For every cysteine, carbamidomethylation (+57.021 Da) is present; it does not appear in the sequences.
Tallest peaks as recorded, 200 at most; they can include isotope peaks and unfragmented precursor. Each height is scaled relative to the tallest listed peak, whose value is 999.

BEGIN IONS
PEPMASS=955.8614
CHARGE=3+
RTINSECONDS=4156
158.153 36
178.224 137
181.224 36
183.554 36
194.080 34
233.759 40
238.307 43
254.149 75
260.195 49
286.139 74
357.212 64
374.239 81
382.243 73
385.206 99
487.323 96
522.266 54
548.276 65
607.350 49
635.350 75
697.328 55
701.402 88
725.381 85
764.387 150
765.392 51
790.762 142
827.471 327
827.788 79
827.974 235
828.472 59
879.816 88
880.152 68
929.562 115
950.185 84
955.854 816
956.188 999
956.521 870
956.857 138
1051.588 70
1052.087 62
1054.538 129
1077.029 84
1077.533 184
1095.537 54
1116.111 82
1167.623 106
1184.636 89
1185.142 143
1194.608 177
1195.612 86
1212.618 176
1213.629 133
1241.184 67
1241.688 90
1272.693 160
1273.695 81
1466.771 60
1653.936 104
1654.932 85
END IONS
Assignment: IDGVLHEFTTVPGVKEDVTDIILNLK
Estimated confidence: probable
Elemental formula: C130H213N31O41; Mass error: +3.1 ppm
Annotation: int(VPG) at 254.149, y2 at 260.195, b3 at 286.139, y3-NH3 at 357.212, y3 at 374.239, int(PGVK) at 382.243, b4 at 385.206, y4 at 487.323, b10-H2O^2 at 548.276, a6 at 607.350, b6 at 635.350, b7 at 764.387, b7+i at 765.392, y15^2 at 827.471, y15^2+i at 827.974, y15^2+2i at 828.472, y24^3 at 879.816, y24^3+i at 880.152, y8 at 929.562, parent-NH3^3 at 950.185, parent^3 at 955.854, parent^3+i at 956.188, parent^3+2i at 956.521, parent^3+3i at 956.857, y19^2 at 1051.588, y19^2+i at 1052.087, b20^2 at 1077.029, b20^2+i at 1077.533, b10-H2O at 1095.537, y20^2 at 1116.111, y21^2 at 1184.636, y21^2+i at 1185.142, b11-H2O at 1194.608, b11-H2O+i at 1195.612, b11 at 1212.618, b11+i at 1213.629, y22^2 at 1241.184, y22^2+i at 1241.688, y11 at 1272.693, y11+i at 1273.695, y15 at 1653.936, y15+i at 1654.932

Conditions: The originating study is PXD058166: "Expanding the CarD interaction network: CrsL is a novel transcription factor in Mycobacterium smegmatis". The origin of the sample is Mycolicibacterium smegmatis. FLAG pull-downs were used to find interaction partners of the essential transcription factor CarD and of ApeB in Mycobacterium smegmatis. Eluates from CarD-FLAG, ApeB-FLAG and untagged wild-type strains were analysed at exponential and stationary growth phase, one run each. Sample conditions: material: cells; genotype: CarD-FLAG; treatment: anhydrotetracycline induction; dose: 1 ng/mL anhydrotetracycline; time: exponential phase (6 h); medium: Middlebrook 7H9 with 0.2% glycerol and 0.05% Tween 80; extract: anti-FLAG immunoprecipitation eluate. Digestion enzyme: trypsin. Instrument used: Orbitrap Fusion Lumos. Fragmentation used: HCD.